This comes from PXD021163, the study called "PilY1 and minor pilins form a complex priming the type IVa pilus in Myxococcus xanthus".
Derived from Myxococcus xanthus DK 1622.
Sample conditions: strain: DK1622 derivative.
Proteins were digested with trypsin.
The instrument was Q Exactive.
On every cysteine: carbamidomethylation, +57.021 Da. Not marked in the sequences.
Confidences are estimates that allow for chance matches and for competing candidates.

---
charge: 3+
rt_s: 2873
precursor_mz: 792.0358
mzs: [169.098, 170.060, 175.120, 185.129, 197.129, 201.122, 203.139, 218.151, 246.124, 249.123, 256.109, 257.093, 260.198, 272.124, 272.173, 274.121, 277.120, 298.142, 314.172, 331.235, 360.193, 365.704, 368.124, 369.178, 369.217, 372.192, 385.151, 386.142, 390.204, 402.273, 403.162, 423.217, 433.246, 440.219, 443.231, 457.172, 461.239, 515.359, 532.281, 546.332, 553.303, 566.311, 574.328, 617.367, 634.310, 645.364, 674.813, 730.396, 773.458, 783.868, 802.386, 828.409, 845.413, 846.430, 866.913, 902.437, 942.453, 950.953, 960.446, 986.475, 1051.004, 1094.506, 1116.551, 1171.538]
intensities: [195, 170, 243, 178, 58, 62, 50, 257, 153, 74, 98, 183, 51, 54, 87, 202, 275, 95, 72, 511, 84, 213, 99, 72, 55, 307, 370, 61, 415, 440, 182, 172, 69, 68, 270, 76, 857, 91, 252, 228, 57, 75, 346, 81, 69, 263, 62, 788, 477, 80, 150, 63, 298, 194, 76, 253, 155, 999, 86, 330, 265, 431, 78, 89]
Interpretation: WSEAPAEAALTATDDDSGASRPR - firm
Molecular formula: C98H152N30O39; Calculated monoisotopic mass: 2373.0833 Da; Error: +1.0 ppm; Matched intensity: 48%; Species: Myxococcus xanthus
What each peak is: 950.953 y19++ | 730.396 y7 | 1094.506 y22++ | 385.151 b3-H2O | 986.475 y20++ | 845.413 y8 | 1051.004 y21++ | 902.437 y18++ | 175.120 y1 | 365.704 y7++ | 274.121 b2 | 169.098 int(AP) | 403.162 b3 | 185.129 int(AL) | 423.217 y8++ | 942.453 y9-H2O | 246.124 a2 | 802.386 y16++ | 256.109 b2-H2O | 298.142 int(EAP) | 272.173 y2 | 960.446 y9 | 866.913 y17++ | 369.178 int(EAPA) | 440.219 int(PAEAA) | 828.409 y8-NH3 | 674.813 y13++ | 553.303 int(PAEAAL) | 272.124 int(AEA)